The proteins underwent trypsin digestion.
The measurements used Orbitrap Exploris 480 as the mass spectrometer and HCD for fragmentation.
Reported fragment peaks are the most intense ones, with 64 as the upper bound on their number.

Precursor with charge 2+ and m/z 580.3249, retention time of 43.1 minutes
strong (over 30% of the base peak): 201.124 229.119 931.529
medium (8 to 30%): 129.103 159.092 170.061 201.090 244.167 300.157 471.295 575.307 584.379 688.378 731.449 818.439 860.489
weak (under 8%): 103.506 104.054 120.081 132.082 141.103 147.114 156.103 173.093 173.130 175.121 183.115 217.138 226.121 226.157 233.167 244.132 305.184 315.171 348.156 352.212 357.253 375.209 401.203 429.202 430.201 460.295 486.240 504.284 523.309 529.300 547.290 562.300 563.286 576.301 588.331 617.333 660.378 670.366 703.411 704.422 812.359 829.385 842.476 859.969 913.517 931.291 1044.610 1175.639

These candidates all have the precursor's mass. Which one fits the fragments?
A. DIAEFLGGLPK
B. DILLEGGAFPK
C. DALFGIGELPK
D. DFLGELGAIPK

A, that is, DIAEFLGGLPK. Matched ions (b and y): 12 for A, 6 for B, 7 for C and 4 for D.

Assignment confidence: 99%
Assignments:
ion	m/z
imm. F	120.08
y1-H2O	129.10
y1	147.11
internal-AE-CO	173.09
internal-AE	201.09
a2	201.12
y2-H2O	226.16
b2	229.12
y2	244.17
b3	300.16
internal-AEF	348.16
y3	357.25
a4	401.20
b4	429.20
y5	471.30
y6	584.38
y7	731.45
y8-H2O	842.48
y8	860.49
y9-H2O	913.52
y9	931.53
y10	1044.61
Probably mixed in: WADKVGGDISIMLLDKASLER (4+, m/z 580.06): y1 175.12, y4 504.28, y6 703.41, y7 818.44, b8 829.39